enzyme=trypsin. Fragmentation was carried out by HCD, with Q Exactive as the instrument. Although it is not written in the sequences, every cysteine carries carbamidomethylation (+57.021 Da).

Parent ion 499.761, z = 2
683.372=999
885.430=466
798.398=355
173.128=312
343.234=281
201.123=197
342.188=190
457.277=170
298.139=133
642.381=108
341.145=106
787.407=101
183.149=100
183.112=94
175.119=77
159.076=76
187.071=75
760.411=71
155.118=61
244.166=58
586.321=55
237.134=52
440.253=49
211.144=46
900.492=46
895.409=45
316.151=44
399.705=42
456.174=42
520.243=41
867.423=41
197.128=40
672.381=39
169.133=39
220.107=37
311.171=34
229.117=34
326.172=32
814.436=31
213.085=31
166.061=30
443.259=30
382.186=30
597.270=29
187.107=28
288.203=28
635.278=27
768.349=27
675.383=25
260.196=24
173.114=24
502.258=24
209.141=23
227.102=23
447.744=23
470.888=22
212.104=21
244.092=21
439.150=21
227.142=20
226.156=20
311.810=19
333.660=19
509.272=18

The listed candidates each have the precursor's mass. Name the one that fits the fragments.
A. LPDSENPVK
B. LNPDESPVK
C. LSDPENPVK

The answer is C. Ion matches (b and y): 6 for A, 2 for B and 10 for C.

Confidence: almost certain, 98%
Interpreted peaks:
169.13: int PV-CO
173.13: a(2)
183.11: b(2)-H2O
197.13: int PV
201.12: b(2)
212.10: int NP
213.09: int DP
227.10: int PE
244.09: int EN
298.14: b(3)-H2O
311.17: int NPV
316.15: b(3)
341.15: int PEN
342.19: y(6) 2+
343.23: y(3)
399.71: y(7) 2+
440.25: y(4)-NH3
456.17: int DPEN
457.28: y(4)
586.32: y(5)
683.37: y(6)
798.40: y(7)
867.42: y(8)-H2O
885.43: y(8)